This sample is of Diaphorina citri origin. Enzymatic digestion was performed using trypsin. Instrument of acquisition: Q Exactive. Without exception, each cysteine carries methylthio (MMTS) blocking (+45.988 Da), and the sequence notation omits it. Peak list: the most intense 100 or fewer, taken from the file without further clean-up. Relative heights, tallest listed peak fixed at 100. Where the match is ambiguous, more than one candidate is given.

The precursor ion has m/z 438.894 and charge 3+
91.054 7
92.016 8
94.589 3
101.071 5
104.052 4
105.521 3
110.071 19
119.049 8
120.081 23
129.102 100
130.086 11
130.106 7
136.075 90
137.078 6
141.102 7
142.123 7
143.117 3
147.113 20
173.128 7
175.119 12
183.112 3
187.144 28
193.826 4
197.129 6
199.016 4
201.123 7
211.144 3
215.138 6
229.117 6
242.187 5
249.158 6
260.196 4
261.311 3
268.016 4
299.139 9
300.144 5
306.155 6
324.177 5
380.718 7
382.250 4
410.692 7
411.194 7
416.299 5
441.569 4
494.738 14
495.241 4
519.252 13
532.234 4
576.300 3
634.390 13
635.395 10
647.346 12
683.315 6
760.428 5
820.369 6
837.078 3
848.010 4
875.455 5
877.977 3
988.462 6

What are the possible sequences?
YYLDLKENTR
Match probability: 99%

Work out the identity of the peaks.
y1 175.12, y4 519.25, y5 647.35, y5^2 324.18, y6 760.43, y6^2 380.72, y7 875.46, y9^2 576.30, a2 299.14, immonium Y 136.08, immonium Y M+1 137.08